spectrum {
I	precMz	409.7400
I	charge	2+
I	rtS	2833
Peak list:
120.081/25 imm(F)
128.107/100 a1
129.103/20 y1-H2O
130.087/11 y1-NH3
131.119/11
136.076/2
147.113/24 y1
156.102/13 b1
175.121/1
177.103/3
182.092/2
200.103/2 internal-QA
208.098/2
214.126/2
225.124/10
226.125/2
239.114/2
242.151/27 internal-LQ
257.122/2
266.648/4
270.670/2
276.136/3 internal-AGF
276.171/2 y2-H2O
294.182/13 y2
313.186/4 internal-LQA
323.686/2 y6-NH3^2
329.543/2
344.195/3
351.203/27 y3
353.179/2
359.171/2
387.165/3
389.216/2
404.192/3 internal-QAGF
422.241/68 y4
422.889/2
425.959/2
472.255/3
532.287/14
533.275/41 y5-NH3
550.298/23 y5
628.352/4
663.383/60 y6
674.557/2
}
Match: [Acetyl]-ILQAGFK - 90%
Modifications: acetylation on the N-terminus
Calculated monoisotopic mass: 817.4698 Da
Bonds covered: 6 of 6
Protein: Microtubule-associated protein RP/EB family member 1 (MAPRE1, Q15691)
Observed mass: 817.465 Da
Residues the ladder does not order: none

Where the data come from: Organism of origin: Homo sapiens. The proteins underwent trypsin digestion. Fragmentation method: HCD.